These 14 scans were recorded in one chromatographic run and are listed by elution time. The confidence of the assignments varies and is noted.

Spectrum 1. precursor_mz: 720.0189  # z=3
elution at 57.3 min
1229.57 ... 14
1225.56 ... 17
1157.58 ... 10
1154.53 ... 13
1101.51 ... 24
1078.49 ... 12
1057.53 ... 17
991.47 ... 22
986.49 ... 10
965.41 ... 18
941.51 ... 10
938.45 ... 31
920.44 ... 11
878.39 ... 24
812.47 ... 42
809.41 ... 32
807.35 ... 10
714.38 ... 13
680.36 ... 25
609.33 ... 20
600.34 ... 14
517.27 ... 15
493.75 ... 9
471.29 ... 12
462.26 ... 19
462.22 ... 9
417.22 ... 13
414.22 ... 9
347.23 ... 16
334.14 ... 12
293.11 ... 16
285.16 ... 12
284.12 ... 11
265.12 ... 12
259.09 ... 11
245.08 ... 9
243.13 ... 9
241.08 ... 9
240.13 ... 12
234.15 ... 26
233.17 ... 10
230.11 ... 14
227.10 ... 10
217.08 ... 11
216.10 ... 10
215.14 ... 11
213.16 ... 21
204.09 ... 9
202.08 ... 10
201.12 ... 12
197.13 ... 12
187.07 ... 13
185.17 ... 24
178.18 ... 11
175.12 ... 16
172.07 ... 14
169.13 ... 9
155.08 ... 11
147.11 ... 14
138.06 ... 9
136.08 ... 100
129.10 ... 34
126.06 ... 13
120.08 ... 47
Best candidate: KQTIENSQGAYQ(deam)EAFDISK (prob. 99%)
PTMs: deamidation on Q12 | Molecular formula: C93H144N24O35 | Theoretical neutral mass: 2157.0226 Da | Mass error: +5.7 ppm | Neutral mass: 2157.035 Da
Interpreted peaks: 120.08: immonium F | 129.10: y1-18 | 136.08: immonium Y | 147.11: y1 | 197.13: TI-18 internal | 201.12: IS internal | 202.08: NS internal | 215.14: TI internal | 216.10: SQ internal | 230.11: QT internal | 234.15: y2 | 240.13: b2-17 | 241.08: Q(deam)E-18 internal | 243.13: IE internal | 259.09: Q(deam)E internal | 265.12: YQ(deam)-28 internal | 293.11: YQ(deam) internal | 334.14: AFD internal | 347.23: y3 | 462.26: y4 | 471.29: b4 | 493.75: b9^2+ | 600.34: b5 | 609.33: y5 | 680.36: y6 | 714.38: b6 | 809.41: y7 | 920.44: y8-18 | 938.45: y8 | 986.49: b9 | 1057.53: b10 | 1101.51: y9 | 1154.53: y10-18 | 1229.57: y11

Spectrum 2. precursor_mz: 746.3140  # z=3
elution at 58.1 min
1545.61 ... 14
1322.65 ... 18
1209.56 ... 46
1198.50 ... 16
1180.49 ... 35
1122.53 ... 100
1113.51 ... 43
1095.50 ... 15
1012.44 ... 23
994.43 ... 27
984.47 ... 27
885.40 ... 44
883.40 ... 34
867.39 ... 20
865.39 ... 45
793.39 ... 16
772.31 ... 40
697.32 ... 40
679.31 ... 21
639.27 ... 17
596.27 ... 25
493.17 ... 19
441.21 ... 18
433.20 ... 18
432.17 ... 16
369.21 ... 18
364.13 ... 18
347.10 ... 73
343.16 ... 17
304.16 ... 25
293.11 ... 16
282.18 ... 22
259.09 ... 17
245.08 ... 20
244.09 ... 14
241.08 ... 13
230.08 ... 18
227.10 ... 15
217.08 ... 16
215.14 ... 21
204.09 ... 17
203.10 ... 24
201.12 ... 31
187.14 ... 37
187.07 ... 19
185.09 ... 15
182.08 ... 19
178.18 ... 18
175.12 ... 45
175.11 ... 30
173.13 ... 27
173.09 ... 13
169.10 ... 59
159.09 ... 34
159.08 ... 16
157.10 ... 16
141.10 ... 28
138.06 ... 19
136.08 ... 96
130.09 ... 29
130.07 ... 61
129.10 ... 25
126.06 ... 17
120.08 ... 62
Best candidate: TTNDLEDSYGQ(deam)EWTYEQ(deam)R (prob. 95%)
PTMs: deamidation on Q11 and deamidation on Q17 | Molecular formula: C95H133N23O40 | Theoretical neutral mass: 2235.9080 Da | Mass error: +5.4 ppm | Neutral mass: 2235.920 Da
Interpreted peaks: 136.08: immonium Y | 159.09: immonium W | 175.11: a2 | 175.12: y1 | 185.09: b2-18 | 203.10: b2 | 304.16: y2 | 343.16: NDL internal | 432.17: b4 | 433.20: y3 | 596.27: y4 | 679.31: y5-18 | 697.32: y5 | 865.39: y6-18 | 883.40: y6 | 994.43: y7-18 | 1012.44: y7 | 1180.49: y9-18 | 1198.50: y9 | 1545.61: y12-18

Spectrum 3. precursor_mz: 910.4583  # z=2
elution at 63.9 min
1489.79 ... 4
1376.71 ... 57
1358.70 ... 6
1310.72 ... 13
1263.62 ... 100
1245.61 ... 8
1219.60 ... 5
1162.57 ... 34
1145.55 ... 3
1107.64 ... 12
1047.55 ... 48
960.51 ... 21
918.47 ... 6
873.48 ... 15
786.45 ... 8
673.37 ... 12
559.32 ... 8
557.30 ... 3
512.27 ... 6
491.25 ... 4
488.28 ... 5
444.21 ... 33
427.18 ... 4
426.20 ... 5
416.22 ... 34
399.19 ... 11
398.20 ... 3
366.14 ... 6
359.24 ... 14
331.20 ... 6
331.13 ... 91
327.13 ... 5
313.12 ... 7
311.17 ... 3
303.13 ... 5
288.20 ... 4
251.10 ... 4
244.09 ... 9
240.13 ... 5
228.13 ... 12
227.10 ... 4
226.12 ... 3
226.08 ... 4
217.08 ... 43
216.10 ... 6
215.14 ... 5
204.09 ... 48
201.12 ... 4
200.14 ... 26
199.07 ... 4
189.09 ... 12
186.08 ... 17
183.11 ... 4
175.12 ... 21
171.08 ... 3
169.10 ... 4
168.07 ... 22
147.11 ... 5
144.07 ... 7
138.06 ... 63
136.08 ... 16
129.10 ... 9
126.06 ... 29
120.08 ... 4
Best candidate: SQ(deam)NIITDSSSLNAEAIR (prob. 95%)
PTMs: deamidation on Q2 | Molecular formula: C74H126N22O31 | Theoretical neutral mass: 1818.8959 Da | Mass error: +3.4 ppm | Neutral mass: 1818.902 Da
Interpreted peaks: 175.12: y1 | 183.11: SL-18 internal | 189.09: a2 | 199.07: b2-18 | 200.14: NI-28 internal | 201.12: SL internal | 215.14: IT internal | 216.10: Q(deam)N-28 internal | 217.08: b2 | 228.13: NI internal | 244.09: Q(deam)N internal | 288.20: y2 | 303.13: a3 | 313.12: b3-18 | 331.13: b3 | 359.24: y3 | 416.22: a4 | 426.20: b4-18 | 427.18: b4-17 | 444.21: b4 | 488.28: y4 | 557.30: b5 | 559.32: y5 | 673.37: y6 | 786.45: y7 | 873.48: y8 | 960.51: y9 | 1047.55: y10 | 1145.55: y11-17 | 1162.57: y11 | 1245.61: y12-18 | 1263.62: y12 | 1358.70: y13-18 | 1376.71: y13 | 1489.79: y14

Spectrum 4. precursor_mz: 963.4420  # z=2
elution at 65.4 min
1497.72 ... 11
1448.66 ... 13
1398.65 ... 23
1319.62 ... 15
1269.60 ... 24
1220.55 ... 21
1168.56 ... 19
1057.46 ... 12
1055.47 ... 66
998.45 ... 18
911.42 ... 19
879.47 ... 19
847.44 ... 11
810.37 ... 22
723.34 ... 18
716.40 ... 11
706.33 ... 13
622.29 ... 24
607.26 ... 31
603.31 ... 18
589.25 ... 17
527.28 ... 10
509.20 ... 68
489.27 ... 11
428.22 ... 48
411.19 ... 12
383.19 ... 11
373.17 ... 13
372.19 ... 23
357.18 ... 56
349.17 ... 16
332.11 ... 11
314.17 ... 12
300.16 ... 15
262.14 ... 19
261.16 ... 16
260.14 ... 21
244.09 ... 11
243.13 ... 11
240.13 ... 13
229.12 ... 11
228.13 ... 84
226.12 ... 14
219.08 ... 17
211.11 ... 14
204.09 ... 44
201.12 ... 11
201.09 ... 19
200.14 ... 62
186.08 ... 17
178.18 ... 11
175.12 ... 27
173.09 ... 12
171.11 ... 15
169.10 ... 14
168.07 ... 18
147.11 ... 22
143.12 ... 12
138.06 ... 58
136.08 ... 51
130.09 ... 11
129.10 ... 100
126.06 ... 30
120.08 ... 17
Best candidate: MSMKEVDEQ(deam)MLNVQN(deam)K (prob. 50%) / MSMKEVDEQ(deam)MLNVQ(deam)NK (prob. 45%)
Neutral mass: 1924.869 Da
Interpreted peaks (first sequence): 129.10: y1-18 | 130.09: y1-17 | 147.11: y1 | 219.08: b2 | 262.14: y2 | 332.11: b3-18 | 372.19: y3-18 | 373.17: y3-17 | 489.27: y4 | 589.25: b5-18 | 603.31: y5 | 607.26: b5 | 706.33: b6 | 716.40: y6 | 847.44: y7 | 1220.55: y10 | 1319.62: y11 | 1448.66: y12

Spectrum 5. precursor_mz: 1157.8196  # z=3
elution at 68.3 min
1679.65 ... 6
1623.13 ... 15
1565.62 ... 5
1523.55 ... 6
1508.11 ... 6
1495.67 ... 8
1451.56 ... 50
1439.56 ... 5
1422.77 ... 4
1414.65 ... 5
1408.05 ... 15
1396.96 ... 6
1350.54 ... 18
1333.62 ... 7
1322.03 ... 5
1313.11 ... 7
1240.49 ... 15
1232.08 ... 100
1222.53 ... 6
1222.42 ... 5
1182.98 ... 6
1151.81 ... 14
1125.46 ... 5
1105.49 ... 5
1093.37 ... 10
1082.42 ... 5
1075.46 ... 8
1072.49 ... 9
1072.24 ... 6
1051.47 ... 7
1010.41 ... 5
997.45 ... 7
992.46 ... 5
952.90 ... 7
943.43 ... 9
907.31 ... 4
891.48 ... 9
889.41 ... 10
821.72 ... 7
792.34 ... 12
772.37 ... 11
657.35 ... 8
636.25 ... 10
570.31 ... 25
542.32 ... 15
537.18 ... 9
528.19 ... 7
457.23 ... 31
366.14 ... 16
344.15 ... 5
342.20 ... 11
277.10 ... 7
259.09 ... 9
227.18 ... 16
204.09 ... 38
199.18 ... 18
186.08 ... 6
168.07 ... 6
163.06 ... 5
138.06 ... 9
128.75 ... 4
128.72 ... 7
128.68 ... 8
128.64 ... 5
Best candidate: LLDDISN(deam)GYDDTEDGGHTLGDC(cam)SYSYETTEK (prob. 90%)
PTMs: deamidation on N7 and carbamidomethylation on C22 | Molecular formula: C144H211N35O63S | Theoretical neutral mass: 3470.4104 Da | Mass error: +7.7 ppm | Neutral mass: 3470.437 Da
Interpreted peaks: 199.18: a2 | 227.18: b2 | 342.20: b3 | 344.15: LDD internal | 457.23: b4 | 542.32: a5 | 570.31: b5 | 657.35: b6 | 772.37: b7 | 952.90: y17^2+ | 992.46: b9 | 1010.41: y18^2+ | 1082.42: y29^3+ | 1125.46: y20^2+ | 1151.81: precursor-18^3+ | 1182.98: b22^2+ | 1240.49: y22^2+ | 1322.03: y23^2+ | 1350.54: y24^2+ | 1408.05: y25^2+ | 1439.56: y12 | 1451.56: y26^2+ | 1508.11: y27^2+ | 1565.62: y28^2+ | 1623.13: y29^2+

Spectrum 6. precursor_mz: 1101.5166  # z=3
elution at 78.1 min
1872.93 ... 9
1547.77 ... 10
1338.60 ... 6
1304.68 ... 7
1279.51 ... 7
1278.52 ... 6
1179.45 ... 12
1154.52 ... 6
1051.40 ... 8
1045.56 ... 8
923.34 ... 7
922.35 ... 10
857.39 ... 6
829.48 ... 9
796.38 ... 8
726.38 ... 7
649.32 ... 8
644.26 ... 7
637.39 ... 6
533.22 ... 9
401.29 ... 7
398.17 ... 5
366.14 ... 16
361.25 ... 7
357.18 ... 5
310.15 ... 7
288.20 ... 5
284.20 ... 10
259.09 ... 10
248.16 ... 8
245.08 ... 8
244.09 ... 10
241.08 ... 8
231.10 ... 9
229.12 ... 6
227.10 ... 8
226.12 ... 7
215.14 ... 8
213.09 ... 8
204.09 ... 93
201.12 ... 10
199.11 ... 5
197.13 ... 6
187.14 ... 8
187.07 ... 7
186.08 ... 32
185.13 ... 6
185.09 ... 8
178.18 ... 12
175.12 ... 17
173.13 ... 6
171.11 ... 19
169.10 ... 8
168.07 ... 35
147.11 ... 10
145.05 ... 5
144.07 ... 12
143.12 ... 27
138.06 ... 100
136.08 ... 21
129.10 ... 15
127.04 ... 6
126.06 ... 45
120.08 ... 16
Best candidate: AVLASM(ox)DNENMHTPDIGGQ(deam)GTTSEAIQ(deam)DIIR (prob. 80%) / another sequence or form (prob. 20%)
Neutral mass: 3301.528 Da
Interpreted peaks: 143.12: a2 | 171.11: b2 | 175.12: y1 | 284.20: b3 | 288.20: y2 | 401.29: y3 | 829.48: y7 | 1045.56: y9 | 1304.68: y12 | 1547.77: y15 | 1872.93: y18

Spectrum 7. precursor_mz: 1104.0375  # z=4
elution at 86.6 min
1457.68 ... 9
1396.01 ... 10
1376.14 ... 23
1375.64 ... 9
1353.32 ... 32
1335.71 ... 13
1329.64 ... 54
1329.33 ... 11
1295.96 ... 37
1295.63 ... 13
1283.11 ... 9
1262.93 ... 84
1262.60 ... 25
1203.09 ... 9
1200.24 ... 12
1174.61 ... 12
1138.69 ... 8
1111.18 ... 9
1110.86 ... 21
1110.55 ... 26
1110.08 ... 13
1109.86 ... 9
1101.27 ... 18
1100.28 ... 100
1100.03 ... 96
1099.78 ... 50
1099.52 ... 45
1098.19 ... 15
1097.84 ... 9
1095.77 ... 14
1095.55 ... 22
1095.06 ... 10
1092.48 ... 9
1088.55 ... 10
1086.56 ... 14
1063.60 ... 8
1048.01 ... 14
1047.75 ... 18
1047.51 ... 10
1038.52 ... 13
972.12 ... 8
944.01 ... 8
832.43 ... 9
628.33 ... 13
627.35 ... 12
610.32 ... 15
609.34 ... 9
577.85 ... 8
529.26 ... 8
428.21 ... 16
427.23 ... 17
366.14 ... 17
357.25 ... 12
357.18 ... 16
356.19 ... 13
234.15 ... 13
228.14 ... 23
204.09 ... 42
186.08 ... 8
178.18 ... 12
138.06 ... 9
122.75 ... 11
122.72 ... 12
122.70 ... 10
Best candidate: LNQ(deam)ATVTSNRPGLFYGQC(cam)SEIC(cam)GSN(deam)HSFM(ox)PIVLEMVPLK (prob. 35%) / LNQATVTSN(deam)RPGLFYGQC(cam)SEIC(cam)GSN(deam)HSFM(ox)PIVLEMVPLK (prob. 15%) / LNQATVTSNRPGLFYGQ(deam)C(cam)SEIC(cam)GSN(deam)HSFM(ox)PIVLEMVPLK (prob. 15%) / LNQATVTSNRPGLFYGQC(cam)SEIC(cam)GSN(deam)HSFM(ox)PIVLEMVPLK as its M+1 isotope (prob. 10%) / another sequence or form (prob. 25%)
Neutral mass: 4412.121 Da
Interpreted peaks (first sequence): 228.14: b2 | 357.18: b3 | 357.25: y3 | 428.21: b4 | 529.26: b5 | 610.32: b6-18 | 628.33: b6 | 832.43: b15^2+ | 1038.52: y18^2+ | 1086.56: b10 | 1092.48: b29^3+ | 1095.06: y19^2+ | 1099.52: precursor-18^4+ | 1099.78: precursor-17^4+ | 1100.03: precursor-17^4+ 13C | 1100.28: precursor-17^4+ 13C2 | 1109.86: y29^3+ | 1138.69: y10 | 1203.09: y21^2+ | 1262.60: y33^3+ | 1262.93: y33^3+ 13C | 1283.11: y22^2+ | 1295.63: y34^3+ | 1295.96: y34^3+ 13C | 1329.33: y35^3+ | 1335.71: b13-18 | 1375.64: y24^2+ | 1376.14: y24^2+ 13C | 1396.01: y37^3+

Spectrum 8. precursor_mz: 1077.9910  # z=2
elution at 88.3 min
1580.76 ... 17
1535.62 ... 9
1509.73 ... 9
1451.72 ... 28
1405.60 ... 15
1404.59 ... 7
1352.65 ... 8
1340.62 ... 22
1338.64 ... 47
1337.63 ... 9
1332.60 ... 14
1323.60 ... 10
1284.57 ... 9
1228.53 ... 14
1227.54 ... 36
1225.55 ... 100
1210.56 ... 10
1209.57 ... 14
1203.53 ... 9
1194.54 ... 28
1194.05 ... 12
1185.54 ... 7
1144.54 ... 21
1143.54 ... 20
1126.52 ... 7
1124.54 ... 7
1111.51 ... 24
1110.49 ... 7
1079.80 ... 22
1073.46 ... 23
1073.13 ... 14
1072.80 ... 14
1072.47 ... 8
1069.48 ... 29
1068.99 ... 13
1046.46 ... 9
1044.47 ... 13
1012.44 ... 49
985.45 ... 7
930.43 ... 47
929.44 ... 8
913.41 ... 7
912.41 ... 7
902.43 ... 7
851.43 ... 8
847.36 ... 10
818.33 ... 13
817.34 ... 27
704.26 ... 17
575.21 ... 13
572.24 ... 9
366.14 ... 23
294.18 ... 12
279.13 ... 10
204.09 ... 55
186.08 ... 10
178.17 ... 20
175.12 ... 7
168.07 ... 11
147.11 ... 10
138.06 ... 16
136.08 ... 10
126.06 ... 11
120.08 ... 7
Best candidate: GQ(deam)C(cam)DLELINVC(cam)NEN(deam)SLFK (prob. 45%) / GQ(deam)C(cam)DLELINVC(cam)N(deam)ENSLFK (prob. 40%) / another sequence or form (prob. 15%)
Neutral mass: 2153.967 Da
Interpreted peaks (first sequence): 120.08: immonium F | 147.11: y1 | 294.18: y2 | 575.21: b5 | 704.26: b6 | 817.34: b7 | 902.43: a8 | 912.41: b8-18 | 913.41: b8-17 | 930.43: b8 | 1012.44: y8 | 1044.47: b9 | 1068.99: precursor-18^2+ | 1069.48: precursor-17^2+ | 1111.51: y9 | 1126.52: b10-17 | 1143.54: b10 | 1144.54: b10 13C | 1225.55: y10 | 1338.64: y11 | 1451.72: y12 | 1580.76: y13

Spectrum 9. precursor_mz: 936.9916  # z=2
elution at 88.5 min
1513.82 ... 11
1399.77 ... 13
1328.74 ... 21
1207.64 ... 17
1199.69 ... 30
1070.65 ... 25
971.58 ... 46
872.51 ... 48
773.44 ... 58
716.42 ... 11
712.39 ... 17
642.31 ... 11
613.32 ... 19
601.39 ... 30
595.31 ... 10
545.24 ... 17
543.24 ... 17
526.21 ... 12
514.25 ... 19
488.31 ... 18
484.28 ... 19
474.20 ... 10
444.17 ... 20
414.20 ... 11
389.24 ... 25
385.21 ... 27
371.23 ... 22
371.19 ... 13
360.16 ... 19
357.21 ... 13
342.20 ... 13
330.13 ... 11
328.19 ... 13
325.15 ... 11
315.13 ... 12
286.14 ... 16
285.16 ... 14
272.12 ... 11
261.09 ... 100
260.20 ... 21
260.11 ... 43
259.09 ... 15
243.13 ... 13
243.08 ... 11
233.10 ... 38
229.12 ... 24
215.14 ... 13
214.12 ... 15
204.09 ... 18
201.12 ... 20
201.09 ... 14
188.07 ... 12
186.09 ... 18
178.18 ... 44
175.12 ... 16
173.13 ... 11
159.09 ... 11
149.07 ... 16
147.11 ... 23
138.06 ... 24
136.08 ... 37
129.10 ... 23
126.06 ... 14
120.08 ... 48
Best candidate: MQ(deam)VNAEEVVVGDLVEIK (prob. 95%)
PTMs: deamidation on Q2 | Molecular formula: C81H137N19O29S | Theoretical neutral mass: 1871.9550 Da | Mass error: +7.3 ppm | Neutral mass: 1871.969 Da
Interpreted peaks: 129.10: y1-18 | 147.11: y1 | 186.09: NA internal | 201.09: AE internal | 201.12: Q(deam)V-28 internal | 214.12: VN internal | 215.14: EI-28 internal | 229.12: Q(deam)V internal | 233.10: a2 | 243.08: b2-18 | 243.13: EI internal | 259.09: EE internal | 260.20: y2 | 261.09: b2 | 272.12: VGD internal | 285.16: VNA internal | 286.14: GDL internal | 315.13: NAE internal | 328.19: EVV internal | 330.13: AEE internal | 342.20: LVE internal | 360.16: b3 | 371.19: VVGD internal | 371.23: y3-18 | 385.21: VGDL internal | 389.24: y3 | 414.20: Q(deam)VNA internal | 444.17: NAEE internal | 474.20: b4 | 488.31: y4 | 545.24: b5 | 601.39: y5 | 716.42: y6 | 773.44: y7 | 872.51: y8 | 971.58: y9 | 1070.65: y10 | 1199.69: y11 | 1328.74: y12 | 1399.77: y13 | 1513.82: y14

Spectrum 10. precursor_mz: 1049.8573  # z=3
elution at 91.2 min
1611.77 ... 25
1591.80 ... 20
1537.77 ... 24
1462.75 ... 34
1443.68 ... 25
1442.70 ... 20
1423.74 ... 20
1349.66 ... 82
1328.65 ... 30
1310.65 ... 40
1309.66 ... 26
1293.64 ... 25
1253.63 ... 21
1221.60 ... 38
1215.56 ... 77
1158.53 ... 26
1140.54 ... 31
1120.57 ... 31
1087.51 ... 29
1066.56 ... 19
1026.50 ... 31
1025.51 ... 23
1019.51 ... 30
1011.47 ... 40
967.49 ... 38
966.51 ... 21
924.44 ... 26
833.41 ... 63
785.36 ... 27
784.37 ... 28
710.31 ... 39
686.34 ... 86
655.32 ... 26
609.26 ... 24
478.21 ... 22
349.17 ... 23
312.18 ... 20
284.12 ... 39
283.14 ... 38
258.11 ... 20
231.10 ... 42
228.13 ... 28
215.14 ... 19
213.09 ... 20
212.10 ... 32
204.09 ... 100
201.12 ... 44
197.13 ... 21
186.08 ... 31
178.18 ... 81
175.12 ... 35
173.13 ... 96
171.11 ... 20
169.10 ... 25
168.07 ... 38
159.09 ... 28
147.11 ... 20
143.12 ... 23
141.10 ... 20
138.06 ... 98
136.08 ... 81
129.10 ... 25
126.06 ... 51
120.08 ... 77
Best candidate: FQEHLQ(deam)LQ(deam)NLGINPANIGFSTLTMESDK (prob. 45%) / FQEHLQ(deam)LQN(deam)LGINPANIGFSTLTMESDK (prob. 45%)
Neutral mass: 3146.550 Da
Interpreted peaks (first sequence): 120.08: immonium F | 129.10: y1-18 | 147.11: y1 | 231.10: y4-17^2+ | 283.14: NPA internal | 349.17: y3 | 478.21: y4 | 609.26: y5 | 655.32: b5 | 710.31: y6 | 784.37: b6 | 924.44: y8 | 1011.47: y9 | 1026.50: b8 | 1140.54: b9 | 1158.53: y10 | 1215.56: y11 | 1253.63: b10 | 1310.65: b11 | 1328.65: y12 | 1423.74: b12 | 1442.70: y13 | 1443.68: b26^2+ | 1537.77: b13

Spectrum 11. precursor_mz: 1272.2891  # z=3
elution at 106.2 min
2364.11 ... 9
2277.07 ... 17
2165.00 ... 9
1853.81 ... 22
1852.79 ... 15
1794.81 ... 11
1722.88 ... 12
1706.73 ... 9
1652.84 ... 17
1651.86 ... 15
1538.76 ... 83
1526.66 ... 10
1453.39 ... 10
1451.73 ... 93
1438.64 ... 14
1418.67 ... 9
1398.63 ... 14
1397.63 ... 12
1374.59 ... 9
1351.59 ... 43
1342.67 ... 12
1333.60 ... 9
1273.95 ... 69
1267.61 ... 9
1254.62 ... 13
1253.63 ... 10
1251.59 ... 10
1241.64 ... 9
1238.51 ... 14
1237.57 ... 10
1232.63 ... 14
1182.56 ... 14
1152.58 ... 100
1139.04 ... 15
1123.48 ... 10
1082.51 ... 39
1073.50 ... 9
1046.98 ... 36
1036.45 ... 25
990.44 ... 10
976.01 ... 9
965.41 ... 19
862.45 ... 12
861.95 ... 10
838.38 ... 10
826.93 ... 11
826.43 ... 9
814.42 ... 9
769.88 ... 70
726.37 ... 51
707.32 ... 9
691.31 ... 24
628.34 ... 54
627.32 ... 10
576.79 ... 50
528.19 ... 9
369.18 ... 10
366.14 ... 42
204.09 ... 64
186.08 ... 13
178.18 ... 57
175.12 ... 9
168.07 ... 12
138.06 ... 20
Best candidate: TLYEEAEEASDISQQ(deam)VANLAISPTTPGPSWPGDALR (prob. 50%) / TLYEEAEEASDISQ(deam)QVANLAISPTTPGPSWPGDALR (prob. 30%) / TLYEEAEEASDISQQVAN(deam)LAISPTTPGPSWPGDALR (prob. 10%) / another sequence or form (prob. 10%)
Neutral mass: 3813.845 Da
Interpreted peaks (first sequence): 175.12: y1 | 576.79: y11^2+ | 627.32: y12^2+ | 628.34: y6 | 707.32: b6 | 726.37: y14^2+ | 769.88: y15^2+ | 814.42: y7 | 826.43: y16^2+ | 826.93: y16^2+ 13C | 861.95: y17^2+ | 862.45: y17^2+ 13C | 965.41: b8 | 1036.45: b9 | 1123.48: b10 | 1152.58: y11 | 1232.63: y24^2+ | 1238.51: b11 | 1253.63: y12 | 1254.62: y12 13C | 1351.59: b12 | 1451.73: y14 | 1538.76: y15 | 1651.86: y16 | 1722.88: y17 | 1794.81: b16 | 2277.07: b21 | 2364.11: b22

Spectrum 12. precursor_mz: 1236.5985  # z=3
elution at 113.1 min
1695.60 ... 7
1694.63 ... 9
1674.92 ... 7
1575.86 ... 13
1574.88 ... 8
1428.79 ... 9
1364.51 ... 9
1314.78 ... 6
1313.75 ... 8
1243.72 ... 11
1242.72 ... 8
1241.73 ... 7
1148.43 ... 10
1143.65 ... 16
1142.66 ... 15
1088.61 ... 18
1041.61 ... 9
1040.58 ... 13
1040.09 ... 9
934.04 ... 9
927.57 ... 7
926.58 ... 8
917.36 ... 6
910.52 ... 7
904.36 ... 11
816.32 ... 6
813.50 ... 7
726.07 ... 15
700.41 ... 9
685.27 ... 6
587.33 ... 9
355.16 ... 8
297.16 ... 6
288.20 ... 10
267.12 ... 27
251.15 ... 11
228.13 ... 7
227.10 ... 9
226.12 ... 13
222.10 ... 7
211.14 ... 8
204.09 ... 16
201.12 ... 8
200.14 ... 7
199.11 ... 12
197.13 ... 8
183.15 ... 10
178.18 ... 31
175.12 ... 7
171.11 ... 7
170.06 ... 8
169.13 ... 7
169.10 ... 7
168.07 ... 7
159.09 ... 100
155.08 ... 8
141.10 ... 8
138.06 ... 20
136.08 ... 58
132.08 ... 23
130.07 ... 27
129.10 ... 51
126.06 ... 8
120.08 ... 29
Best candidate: EIYC(cam)HMTC(cam)ATDTNN(-nh3)IQVVFDAVTDIIIANNLR (prob. 20%) / EIYC(cam)HMTC(cam)ATDTN(-nh3)NIQVVFDAVTDIIIANNLR (prob. 20%) / another sequence or form (prob. 60%)
Neutral mass: 3706.774 Da
Interpreted peaks (first sequence): 120.08: immonium F | 136.08: immonium Y | 175.12: y1 | 288.20: y2 | 587.33: y5 | 685.27: b5-18 | 700.41: y6 | 813.50: y7 | 816.32: b6-18 | 904.36: b15^2+ | 917.36: b7-18 | 926.58: y8 | 1041.61: y9 | 1142.66: y10 | 1241.73: y11 | 1242.72: y11 13C | 1243.72: y11 13C2 | 1364.51: b11-18 | 1694.63: b14

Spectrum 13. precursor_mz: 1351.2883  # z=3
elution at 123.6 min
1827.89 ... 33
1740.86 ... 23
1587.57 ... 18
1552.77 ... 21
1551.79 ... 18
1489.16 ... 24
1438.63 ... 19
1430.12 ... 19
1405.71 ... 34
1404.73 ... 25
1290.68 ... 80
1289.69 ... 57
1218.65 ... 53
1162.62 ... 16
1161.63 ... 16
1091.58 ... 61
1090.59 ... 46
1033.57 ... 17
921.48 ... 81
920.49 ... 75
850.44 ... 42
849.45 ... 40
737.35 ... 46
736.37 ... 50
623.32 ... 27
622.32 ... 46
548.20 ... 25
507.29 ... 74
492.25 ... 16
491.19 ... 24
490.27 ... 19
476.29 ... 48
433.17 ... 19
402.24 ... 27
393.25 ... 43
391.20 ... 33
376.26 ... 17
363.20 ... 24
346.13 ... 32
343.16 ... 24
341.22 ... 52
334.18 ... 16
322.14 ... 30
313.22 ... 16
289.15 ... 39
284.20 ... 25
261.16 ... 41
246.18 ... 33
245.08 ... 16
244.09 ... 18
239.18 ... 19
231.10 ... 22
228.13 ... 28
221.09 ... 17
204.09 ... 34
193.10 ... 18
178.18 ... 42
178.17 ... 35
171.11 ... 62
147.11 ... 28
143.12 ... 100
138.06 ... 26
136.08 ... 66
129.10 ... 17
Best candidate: GILGYTEDQVVSC(cam)DFN(deam)SNSHSSTFDAGAGIALNDNFVK as its M+1 isotope (prob. 85%) / another sequence or form (prob. 15%)
PTMs: carbamidomethylation on C13 and deamidation on N16 | Molecular formula: C174H260N46O64S | Theoretical neutral mass: 4049.8225 Da | Neutral mass: 4050.843 Da (M+1 peak)
Interpreted peaks: 129.10: y1-18 | 136.08: immonium Y | 143.12: a2 | 147.11: y1 | 171.11: b2 | 193.10: GY-28 internal | 221.09: GY internal | 228.13: QV internal | 231.10: TE internal | 244.09: DQ internal | 245.08: ED internal | 246.18: y2 | 284.20: b3 | 313.22: a4 | 322.14: GYT internal | 334.18: LGY internal | 341.22: b4 | 343.16: DQV internal | 346.13: TED internal | 393.25: y3 | 490.27: y4-17 | 491.19: NDNF internal | 507.29: y4 | 622.32: y5 | 736.37: y6 | 849.45: y7 | 920.49: y8 | 1033.57: y9 | 1090.59: y10 | 1161.63: y11 | 1218.65: y12 | 1289.69: y13 | 1290.68: y13 13C | 1404.73: y14 | 1430.12: y27-17^2+ | 1438.63: y27^2+ | 1551.79: y15

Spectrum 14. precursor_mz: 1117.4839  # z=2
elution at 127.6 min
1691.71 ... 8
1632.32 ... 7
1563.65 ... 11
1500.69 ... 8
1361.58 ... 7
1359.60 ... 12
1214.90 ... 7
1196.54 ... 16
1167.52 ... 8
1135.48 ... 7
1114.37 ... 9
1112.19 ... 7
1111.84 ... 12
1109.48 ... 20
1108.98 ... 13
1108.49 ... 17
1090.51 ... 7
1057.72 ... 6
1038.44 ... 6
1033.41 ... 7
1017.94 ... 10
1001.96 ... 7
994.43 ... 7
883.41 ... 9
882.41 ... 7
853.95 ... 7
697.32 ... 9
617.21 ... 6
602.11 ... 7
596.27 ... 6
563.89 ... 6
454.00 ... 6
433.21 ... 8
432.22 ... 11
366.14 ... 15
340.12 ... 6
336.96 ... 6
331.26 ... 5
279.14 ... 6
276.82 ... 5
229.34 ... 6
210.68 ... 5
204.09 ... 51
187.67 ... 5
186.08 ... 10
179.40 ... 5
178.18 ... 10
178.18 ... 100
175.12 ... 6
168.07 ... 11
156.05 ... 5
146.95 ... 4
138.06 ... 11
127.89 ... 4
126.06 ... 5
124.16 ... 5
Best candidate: TVN(deam)DLEDSYGQQWTYEQ(deam)R (prob. 70%) / another sequence or form (prob. 30%)
Neutral mass: 2232.953 Da
Interpreted peaks: 175.12: y1 | 433.21: y3 | 596.27: y4 | 697.32: y5 | 883.41: y6 | 994.43: y7-17 | 1038.44: b9 | 1108.49: precursor-18^2+ | 1108.98: precursor-17^2+ | 1109.48: precursor-17^2+ 13C | 1196.54: y9 | 1359.60: y10

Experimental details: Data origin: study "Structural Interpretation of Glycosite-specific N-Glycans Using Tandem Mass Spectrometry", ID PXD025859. The protease used was trypsin. MS instrument: Orbitrap Fusion Lumos | fragmentation: HCD.